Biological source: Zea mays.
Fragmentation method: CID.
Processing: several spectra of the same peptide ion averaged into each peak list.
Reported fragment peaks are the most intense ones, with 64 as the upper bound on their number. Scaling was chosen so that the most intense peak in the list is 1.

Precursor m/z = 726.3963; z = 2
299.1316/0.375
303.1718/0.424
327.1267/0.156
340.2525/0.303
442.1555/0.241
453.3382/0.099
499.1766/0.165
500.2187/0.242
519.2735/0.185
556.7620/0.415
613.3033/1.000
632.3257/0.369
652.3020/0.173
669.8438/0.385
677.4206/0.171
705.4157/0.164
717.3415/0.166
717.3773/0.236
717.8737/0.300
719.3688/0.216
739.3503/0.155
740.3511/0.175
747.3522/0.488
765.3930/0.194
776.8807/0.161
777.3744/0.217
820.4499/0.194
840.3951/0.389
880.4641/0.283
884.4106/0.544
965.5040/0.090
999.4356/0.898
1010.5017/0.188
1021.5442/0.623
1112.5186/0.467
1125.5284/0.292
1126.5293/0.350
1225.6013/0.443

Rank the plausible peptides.
IILIDHDLSEQR (secure, 99%)

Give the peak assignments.
y2+	303.17
y5+	632.33
y6+	747.35
y7+	884.41
y8+	999.44
y8++	500.22
y9+	1112.52
y9++	556.76
y10+	1225.60
y10++	613.30
y11++	669.84
b3+	340.25
b4+	453.34
b6+	705.42
b7+	820.45
a6+	677.42
prec-H2O++	717.38
prec-NH3++	717.87

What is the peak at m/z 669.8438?
The annotation at m/z 669.8438 is y11++, which stands for the last 11 residues (ILIDHDLSEQR), charge 2+.

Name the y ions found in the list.
y2, y5, y6, y7, y8, y9, y10 and y11.